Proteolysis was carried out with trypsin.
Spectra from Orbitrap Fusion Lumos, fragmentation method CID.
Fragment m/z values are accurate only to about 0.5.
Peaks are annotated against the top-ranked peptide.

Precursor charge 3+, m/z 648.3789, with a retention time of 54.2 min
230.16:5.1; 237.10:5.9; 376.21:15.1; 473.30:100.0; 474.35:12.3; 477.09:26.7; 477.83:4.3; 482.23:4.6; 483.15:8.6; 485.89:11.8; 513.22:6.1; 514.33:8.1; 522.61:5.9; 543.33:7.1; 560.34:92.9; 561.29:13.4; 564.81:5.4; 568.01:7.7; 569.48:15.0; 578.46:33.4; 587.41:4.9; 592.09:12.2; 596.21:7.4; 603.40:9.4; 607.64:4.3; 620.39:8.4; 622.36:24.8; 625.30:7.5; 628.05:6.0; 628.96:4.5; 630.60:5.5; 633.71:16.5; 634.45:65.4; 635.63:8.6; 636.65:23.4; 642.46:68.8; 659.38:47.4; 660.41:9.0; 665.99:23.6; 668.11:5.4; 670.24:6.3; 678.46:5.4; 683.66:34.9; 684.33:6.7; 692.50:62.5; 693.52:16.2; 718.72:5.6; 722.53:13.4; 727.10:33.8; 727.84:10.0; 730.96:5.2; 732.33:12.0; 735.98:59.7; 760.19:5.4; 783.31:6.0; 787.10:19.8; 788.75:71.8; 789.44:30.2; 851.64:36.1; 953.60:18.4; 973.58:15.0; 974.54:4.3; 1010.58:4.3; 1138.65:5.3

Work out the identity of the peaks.
237.10 is y2++, 376.21 is y1, 473.30 is y2, 474.35 is y2 M+1, 483.15 is b4-NH3, 485.89 is b6++, 514.33 is b7++, 543.33 is y3-NH3, 560.34 is y3, 561.29 is y3 M+1, 569.48 is b8-H2O++, 578.46 is b8++, 596.21 is b5-NH3, 642.46 is parent-H2O+++, 659.38 is y4, 660.41 is y4 M+1, 665.99 is y8++, 692.50 is b10++, 722.53 is y9++, 727.10 is b11-H2O++, 735.98 is b11++, 787.10 is y10++, 851.64 is y11++, 973.58 is y7, 974.54 is y7 M+1, 1010.58 is b7-NH3, 1138.65 is b8-NH3

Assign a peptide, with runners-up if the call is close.
QIEELK(+229.16)GQEVSPK(+229.16)
Est. probability: 99%
Not ruled out: none

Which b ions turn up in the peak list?
b6, b7, b8, b10 and b11.

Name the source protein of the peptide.
Ubiquitin carboxyl-terminal hydrolase isozyme L1 (UCHL1, P09936), residues 66 to 78.